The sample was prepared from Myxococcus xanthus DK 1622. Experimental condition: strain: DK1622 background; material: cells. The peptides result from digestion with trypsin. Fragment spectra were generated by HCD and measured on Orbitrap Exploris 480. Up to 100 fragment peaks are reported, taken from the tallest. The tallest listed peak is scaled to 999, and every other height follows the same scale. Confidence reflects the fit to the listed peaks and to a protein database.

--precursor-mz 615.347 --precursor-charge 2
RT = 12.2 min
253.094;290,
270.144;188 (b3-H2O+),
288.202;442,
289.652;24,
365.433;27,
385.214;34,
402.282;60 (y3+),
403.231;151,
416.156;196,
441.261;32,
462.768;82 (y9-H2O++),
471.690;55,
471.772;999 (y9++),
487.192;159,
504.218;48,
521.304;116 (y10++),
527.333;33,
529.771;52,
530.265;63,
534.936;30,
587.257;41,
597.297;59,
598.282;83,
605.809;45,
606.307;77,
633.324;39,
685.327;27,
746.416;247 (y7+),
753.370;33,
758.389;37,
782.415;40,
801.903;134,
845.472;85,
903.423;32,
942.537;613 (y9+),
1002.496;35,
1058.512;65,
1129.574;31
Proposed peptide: STVPVGTADKVR, very likely
PTMs: none | Chemical formula: C52H92N16O18 | Calculated monoisotopic mass: 1228.6776 Da | Intensity explained: 48% | Bond coverage: 4 of 11 | Protein's organism: Myxococcus xanthus | Precursor neutral mass: 1228.679 Da